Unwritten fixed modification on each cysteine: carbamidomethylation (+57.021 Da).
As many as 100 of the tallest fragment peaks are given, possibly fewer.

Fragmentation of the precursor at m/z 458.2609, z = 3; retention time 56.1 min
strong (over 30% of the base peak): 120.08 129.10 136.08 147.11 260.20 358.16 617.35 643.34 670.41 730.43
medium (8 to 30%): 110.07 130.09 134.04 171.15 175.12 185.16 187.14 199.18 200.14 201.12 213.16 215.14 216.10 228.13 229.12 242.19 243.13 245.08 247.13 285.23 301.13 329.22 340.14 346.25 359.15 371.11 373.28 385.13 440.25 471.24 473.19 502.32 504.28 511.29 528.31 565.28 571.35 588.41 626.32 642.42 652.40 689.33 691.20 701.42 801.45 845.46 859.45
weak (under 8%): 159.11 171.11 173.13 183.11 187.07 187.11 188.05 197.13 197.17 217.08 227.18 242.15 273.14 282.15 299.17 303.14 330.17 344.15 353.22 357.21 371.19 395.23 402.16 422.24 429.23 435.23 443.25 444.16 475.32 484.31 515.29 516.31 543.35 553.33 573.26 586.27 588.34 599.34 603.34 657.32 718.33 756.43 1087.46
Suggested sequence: KLSQADIDEIIK
Probability: 99%
Calculated mass: 1371.7609 Da
Precursor mass error: -0.1 ppm
Intensity explained: 45%
Bond coverage: 9 of 11
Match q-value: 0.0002
Observed mass: 1371.761 Da
Order not shown by the fragments: K1-L2, Q4-A5
What each peak is: 129.10 (y1-H2O); 130.09 (y1-NH3); 147.11 (y1); 187.14 (y3++); 242.19 (b2); 260.20 (y2); 329.22 (b3); 344.15 (internal-DID); 358.16 (internal-IDE); 373.28 (y3); 402.16 (internal-SQAD); 440.25 (b4-NH3); 471.24 (internal-IDEI); 473.19 (internal-DIDE); 484.31 (y4-H2O); 502.32 (y4); 511.29 (b5-NH3); 528.31 (b5); 599.34 (y5-H2O); 617.35 (y5); 626.32 (b6-NH3); 643.34 (b6); 730.43 (y6); 756.43 (b7); 845.46 (y7)

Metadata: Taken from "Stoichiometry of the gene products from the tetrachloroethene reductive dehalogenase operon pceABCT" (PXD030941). Digestion of the proteins employed trypsin. The data come from Orbitrap Exploris 480.